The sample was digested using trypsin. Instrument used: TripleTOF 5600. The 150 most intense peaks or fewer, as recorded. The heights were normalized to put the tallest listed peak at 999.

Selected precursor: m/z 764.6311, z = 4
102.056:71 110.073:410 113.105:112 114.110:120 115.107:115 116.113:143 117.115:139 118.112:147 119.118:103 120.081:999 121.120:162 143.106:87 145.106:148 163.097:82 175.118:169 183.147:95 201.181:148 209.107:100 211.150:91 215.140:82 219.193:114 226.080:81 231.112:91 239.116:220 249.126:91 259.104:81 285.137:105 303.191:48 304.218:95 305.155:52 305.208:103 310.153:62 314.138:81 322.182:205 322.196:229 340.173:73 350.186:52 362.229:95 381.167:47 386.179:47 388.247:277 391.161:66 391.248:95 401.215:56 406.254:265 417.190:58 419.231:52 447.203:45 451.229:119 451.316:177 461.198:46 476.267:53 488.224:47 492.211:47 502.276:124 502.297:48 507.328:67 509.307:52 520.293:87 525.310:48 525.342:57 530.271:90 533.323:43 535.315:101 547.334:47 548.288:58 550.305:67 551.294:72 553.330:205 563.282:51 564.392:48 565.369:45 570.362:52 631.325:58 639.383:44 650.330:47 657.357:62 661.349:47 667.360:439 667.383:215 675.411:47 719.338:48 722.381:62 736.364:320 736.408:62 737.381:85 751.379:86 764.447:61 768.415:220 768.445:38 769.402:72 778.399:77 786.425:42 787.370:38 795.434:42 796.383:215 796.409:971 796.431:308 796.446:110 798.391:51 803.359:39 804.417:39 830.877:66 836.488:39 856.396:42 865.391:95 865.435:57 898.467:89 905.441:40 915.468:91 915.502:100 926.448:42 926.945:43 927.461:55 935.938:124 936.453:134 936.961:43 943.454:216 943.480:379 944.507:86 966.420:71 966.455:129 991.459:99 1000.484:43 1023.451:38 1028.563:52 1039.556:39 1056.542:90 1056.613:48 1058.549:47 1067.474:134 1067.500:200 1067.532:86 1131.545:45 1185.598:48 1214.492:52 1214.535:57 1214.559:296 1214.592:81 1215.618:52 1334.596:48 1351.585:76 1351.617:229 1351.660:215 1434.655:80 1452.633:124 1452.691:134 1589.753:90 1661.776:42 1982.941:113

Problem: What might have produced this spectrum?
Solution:
1. (+304.21)-TFNEFLEPLAHTHFTTEGEVEFR 0.99

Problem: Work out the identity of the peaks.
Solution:
102.06	imm(E)
110.07	imm(H)
113.11	reporter
114.11	reporter
115.11	reporter
116.11	reporter
117.12	reporter
118.11	reporter
119.12	reporter
121.12	reporter
175.12	y1
305.16	y2-NH3
310.15	int AHT
322.18	y2
340.17	y5++
386.18	int THF
391.16	int FNE
406.25	b1
451.23	y3
525.34	a2
535.32	b2-H2O
550.31	y4
553.33	b2
639.38	a3
650.33	b3-NH3
667.36	b3
719.34	y6-NH3
736.36	y6
768.42	a4
778.40	b4-H2O
796.41	b4
830.88	y14++
865.39	y7
926.45	b5-NH3
927.46	y16-NH3++
935.94	y16++
943.48	b5
966.46	y8
991.46	y17-H2O++
1000.48	y17++
1028.56	a6
1039.56	b6-NH3
1056.54	b6
1067.50	y9
1185.60	b7
1214.56	y10
1334.60	y11-NH3
1351.62	y11
1434.66	y12-H2O
1452.69	y12
1589.75	y13
1982.94	y17-NH3

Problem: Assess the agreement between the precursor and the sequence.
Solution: Calculated m/z: 764.6330; error: -2.5 ppm.

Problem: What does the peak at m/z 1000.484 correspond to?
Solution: Ion y17++ is the peak at m/z 1000.484: the last 17 residues (EPLAHTHFTTEGEVEFR), charge 2+.

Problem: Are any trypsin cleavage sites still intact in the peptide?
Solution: Count: 0.

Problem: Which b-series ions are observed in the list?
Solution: b1, b2, b3, b4, b5, b6 and b7.